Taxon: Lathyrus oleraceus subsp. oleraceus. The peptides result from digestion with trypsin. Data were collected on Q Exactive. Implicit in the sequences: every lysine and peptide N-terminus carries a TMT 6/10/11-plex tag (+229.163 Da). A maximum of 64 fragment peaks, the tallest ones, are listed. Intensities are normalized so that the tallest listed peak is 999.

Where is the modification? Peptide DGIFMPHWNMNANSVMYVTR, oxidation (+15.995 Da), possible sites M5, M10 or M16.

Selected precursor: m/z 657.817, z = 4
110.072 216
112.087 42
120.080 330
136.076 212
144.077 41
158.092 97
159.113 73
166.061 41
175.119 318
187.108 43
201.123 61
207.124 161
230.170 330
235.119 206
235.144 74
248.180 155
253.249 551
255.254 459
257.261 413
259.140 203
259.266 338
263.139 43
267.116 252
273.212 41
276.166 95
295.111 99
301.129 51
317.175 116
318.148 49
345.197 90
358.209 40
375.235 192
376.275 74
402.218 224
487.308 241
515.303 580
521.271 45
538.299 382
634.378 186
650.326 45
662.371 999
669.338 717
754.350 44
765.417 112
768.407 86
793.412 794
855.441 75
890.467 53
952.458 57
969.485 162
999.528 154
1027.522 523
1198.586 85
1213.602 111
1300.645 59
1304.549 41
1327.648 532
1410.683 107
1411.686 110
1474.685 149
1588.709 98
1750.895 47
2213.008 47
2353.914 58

The modification resides on M10; written in full, DGIFMPHWNM[+15.9949]NANSVMYVTR. It is M10, and not M5, that fits b5 at 793.412, b7 at 1027.522 and b9 at 1327.648. The fragment evidence, y5 at 669.338, y8 at 969.485 and b10 at 1474.685, agrees with M10 but not with M16.

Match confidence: high, 99%
Assigned peaks: immonium H at 110.072 | immonium R-NH3 at 112.087 | immonium F at 120.080 | immonium Y at 136.076 | y1-NH3 at 158.092 | internal SV-CO at 159.113 | y1 at 175.119 | internal SV at 187.108 | internal VT at 201.123 | internal PH-CO at 207.124 | whole tag at 230.170 | internal PH at 235.119 | internal YV-CO at 235.144 | y2-NH3 at 259.140 | internal YV at 263.139 | internal MY-CO at 267.116 | y2 at 276.166 | internal MY at 295.111 | internal WN at 301.129 | internal SVM at 318.148 | b1 at 345.197 | y3-NH3 at 358.209 | y3 at 375.235 | b2 at 402.218 | a3 at 487.308 | b3 at 515.303 | y4-NH3 at 521.271 | y4 at 538.299 | a4 at 634.378 | b4 at 662.371 | y5 at 669.338 | a5 at 765.417 | y6 at 768.407 | b5 at 793.412 | y7 at 855.441 | b6 at 890.467 | y8-NH3 at 952.458 | y8 at 969.485 | a7 at 999.528 | b7 at 1027.522 | b8 at 1213.602 | b9 at 1327.648 | b10-CH4SO at 1410.683 | b10-CH4SO 13C at 1411.686 | b10 at 1474.685